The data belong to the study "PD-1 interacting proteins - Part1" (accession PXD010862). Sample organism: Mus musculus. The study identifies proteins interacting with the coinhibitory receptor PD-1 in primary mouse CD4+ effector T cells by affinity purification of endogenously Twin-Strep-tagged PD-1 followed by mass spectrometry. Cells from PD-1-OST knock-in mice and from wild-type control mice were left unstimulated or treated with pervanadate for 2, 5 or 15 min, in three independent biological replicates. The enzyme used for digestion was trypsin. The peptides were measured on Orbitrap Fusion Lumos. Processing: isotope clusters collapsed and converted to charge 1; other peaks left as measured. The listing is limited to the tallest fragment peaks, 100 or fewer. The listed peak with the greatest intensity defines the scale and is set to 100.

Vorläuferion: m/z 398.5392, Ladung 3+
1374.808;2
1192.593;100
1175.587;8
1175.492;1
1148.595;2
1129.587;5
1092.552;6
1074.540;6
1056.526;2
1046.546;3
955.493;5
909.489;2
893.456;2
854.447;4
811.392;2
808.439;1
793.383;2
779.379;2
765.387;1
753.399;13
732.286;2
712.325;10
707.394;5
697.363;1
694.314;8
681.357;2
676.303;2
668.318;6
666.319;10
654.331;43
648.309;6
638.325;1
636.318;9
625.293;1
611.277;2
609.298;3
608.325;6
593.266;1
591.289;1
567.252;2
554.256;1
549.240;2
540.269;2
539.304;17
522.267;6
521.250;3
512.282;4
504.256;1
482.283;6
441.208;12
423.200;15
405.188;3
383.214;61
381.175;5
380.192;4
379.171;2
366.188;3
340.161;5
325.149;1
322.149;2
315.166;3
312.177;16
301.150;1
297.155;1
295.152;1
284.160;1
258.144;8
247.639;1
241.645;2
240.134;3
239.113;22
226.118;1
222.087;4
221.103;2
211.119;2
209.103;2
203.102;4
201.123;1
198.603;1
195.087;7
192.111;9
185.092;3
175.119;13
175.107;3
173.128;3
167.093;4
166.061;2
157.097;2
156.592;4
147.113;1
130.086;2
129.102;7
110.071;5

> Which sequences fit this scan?
THTTVS[Formyl]GVAHR, fairly high

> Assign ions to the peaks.
383.21 (y3+); 654.33 (y6+); 239.11 (b2+); 539.30 (y5+); 312.18 (y2+); 423.20 (b4-H2O+); 175.12 (y1+); 753.40 (y7+); 441.21 (b4+); 712.33 (b7+); 636.32 (y6-H2O+); 192.11 (y3++); 694.31 (b7-H2O+); 129.10 (int(GV-CO)); 1074.54 (y10-H2O+); 1092.55 (y10+); 482.28 (y4+); 522.27 (b5-H2O+); 340.16 (b3+); 110.07 (imm. H); 955.49 (y9+); 854.45 (y8+); 156.59 (y2++); 203.10 (int(TT)); 175.11 (int(TT-CO)); 173.13 (int(TV-CO)); 185.09 (int(TT-H2O)); 366.19 (y3-NH3+); 241.65 (y4++); 211.12 (a2+); 811.39 (b8+); 157.10 (int(GV)); 209.10 (int(AH)); 322.15 (b3-H2O+); 793.38 (b8-H2O+); 221.10 (b2-H2O+); 295.15 (y2-NH3+); 201.12 (int(TV))

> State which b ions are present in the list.
b2, b3, b4, b7 and b8.

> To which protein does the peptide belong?
Propionyl-CoA carboxylase beta chain, mitochondrial (Pccb, Q99MN9), residues 251 to 261.

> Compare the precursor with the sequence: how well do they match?
A theoretical m/z of 398.5389 puts the error at +0.7 ppm.

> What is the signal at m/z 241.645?
Ion y4++ is the peak at m/z 241.645: the last 4 residues (VAHR), charge 2+.